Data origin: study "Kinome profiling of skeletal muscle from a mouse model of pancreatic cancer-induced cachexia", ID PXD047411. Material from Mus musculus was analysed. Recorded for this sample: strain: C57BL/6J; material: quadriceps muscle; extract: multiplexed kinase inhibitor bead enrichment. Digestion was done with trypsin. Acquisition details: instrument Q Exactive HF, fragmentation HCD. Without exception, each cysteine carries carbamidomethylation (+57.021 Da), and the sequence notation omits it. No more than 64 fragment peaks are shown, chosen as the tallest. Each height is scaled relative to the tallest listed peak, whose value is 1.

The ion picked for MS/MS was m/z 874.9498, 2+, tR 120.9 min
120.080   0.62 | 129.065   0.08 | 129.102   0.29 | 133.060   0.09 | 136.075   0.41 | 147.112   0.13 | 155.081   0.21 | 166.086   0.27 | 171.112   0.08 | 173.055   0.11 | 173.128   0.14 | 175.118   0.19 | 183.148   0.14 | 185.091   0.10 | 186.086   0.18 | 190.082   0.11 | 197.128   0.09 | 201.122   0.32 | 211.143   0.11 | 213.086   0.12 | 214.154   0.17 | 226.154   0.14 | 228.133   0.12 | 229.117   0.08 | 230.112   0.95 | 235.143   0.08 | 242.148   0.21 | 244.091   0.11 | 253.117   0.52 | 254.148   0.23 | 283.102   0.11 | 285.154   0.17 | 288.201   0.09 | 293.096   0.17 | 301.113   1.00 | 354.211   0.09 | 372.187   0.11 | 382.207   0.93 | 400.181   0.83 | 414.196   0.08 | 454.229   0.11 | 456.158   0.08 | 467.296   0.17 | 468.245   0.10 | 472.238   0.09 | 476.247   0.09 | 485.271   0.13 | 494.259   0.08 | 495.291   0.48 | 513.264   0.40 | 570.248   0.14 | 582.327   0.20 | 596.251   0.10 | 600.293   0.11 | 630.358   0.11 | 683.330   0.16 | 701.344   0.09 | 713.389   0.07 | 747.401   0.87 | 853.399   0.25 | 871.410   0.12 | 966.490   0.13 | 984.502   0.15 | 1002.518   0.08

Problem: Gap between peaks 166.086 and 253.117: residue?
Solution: Difference 87.031, in line with serine (S) (residue mass 87.032).

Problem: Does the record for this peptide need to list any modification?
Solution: No, nothing to report.

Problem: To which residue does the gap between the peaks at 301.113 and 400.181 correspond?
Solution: The gap comes to 99.068. The residue that fits is valine (V), residue mass 99.068.

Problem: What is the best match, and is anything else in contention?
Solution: DGQVISTSTLPGVQISF
Confidence: high
Competing matches: -

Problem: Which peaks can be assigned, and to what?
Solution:
Imm-F 120.080
y1 166.086
b2 173.055
y2 253.117
internal-PGV 254.148
b3-H2O 283.102
internal-GQV 285.154
b3 301.113
a4 372.187
internal-PGVQ 382.207
b4 400.181
y4-H2O 476.247
a5 485.271
y4 494.259
internal-PGVQI 495.291
b5 513.264
b6 600.293
b7-H2O 683.330
b7 701.344
y7 747.401
b9-H2O 871.410
b10-H2O 984.502

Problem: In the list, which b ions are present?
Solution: b2, b3, b4, b5, b6 and b7.

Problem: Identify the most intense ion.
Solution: The peak at m/z 301.113 is the ion b3, which here means the first 3 residues (DGQ), charge 1+.

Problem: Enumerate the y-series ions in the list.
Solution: y1, y2, y4 and y7.